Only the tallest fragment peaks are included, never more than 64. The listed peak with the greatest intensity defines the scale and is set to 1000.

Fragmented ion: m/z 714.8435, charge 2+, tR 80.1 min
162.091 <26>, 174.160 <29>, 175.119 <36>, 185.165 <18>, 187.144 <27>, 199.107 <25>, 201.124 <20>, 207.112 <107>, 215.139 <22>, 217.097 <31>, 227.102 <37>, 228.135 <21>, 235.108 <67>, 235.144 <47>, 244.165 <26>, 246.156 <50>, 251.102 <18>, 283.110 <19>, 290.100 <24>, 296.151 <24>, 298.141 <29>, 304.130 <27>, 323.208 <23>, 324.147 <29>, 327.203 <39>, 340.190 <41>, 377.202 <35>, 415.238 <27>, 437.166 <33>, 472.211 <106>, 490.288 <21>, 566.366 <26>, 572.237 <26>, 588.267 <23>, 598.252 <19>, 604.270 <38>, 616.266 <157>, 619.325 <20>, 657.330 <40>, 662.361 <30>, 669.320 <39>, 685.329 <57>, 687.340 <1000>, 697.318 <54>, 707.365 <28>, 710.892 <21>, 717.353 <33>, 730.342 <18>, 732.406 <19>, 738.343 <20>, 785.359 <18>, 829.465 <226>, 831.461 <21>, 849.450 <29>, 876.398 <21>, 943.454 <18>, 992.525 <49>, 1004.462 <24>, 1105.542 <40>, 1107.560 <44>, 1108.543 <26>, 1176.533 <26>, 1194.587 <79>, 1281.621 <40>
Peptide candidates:
1. FSSDYPLEITEK (0.99)
PTMs: none; Mass error: -6.7 ppm; From protein: Acyl-coenzyme A diphosphatase NUDT19 (Nudt19, A0A9J7JZE3); Protein positions: 297-308; Protein's organism: Cricetulus griseus; Precursor neutral mass: 1427.672 Da
Matched peaks:
* 829.465 = y7
* 207.112 = a2
* 1194.587 = y10
* 235.108 = b2
* 992.525 = y8
* 1107.560 = y9
* 1281.621 = y11
* 377.202 = y3
* 437.166 = b4
* 217.097 = b2-H2O
* 304.130 = b3-H2O
* 415.238 = y7 2+
* 290.100 = SSD internal
* 490.288 = y4
* 619.325 = y5
* 732.406 = y6

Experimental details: The biological source of the sample is Cricetulus griseus. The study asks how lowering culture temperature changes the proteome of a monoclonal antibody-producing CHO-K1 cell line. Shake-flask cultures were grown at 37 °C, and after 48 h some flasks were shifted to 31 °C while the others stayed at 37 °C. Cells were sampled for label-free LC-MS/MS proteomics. Conditions of this sample: strain: CHO-K1 (monoclonal antibody producing); material: cells; medium: SFM-II; treatment: temperature shift to 31 °C. The digesting enzyme was trypsin. How were the spectra acquired? On Orbitrap Eclipse, using HCD.